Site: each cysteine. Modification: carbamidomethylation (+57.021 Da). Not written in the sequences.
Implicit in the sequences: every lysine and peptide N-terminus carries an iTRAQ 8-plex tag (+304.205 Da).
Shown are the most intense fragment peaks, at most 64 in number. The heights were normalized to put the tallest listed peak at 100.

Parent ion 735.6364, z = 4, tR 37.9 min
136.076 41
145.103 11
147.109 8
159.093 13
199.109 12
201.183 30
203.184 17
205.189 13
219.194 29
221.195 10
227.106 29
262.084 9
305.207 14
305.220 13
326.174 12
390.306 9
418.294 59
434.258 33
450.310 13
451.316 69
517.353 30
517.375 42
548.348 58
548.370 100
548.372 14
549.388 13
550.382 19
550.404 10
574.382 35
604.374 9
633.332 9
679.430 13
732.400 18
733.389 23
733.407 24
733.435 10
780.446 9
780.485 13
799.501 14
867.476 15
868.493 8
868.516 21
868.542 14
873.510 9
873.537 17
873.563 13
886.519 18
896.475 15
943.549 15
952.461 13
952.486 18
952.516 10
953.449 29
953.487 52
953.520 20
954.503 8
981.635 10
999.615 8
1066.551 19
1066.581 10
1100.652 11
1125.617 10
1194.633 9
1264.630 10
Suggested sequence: LVGPQSITCSESTTWDPEVPK 0.99
Modifications: only the fixed ones
Monoisotopic mass: 2938.5207 Da
Precursor error: -1.4 ppm
Intensity explained: 28%
Bond coverage: 11 of 20
Source protein: Sushi domain-containing protein (A0ABI7W889)
Peak labels: 451.32 [y1]; 548.37 [y2]; 873.54 [y5]; 732.40 [y10 2+]; 418.29 [b1]; 517.38 [b2]; 574.38 [b3]; 799.50 [b5]; 886.52 [b6]; 999.62 [b7]; 1100.65 [b8]; 868.52 [b6-H2O]; 390.31 [a1]; 326.17 [int PEV]; 159.09 [imm W]

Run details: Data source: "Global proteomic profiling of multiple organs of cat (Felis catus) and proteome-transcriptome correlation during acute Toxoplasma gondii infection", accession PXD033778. Derived from Felis catus. Conditions of this sample: time: 7 days post-infection. Proteolytic enzyme: trypsin. Spectrometer: TripleTOF 5600.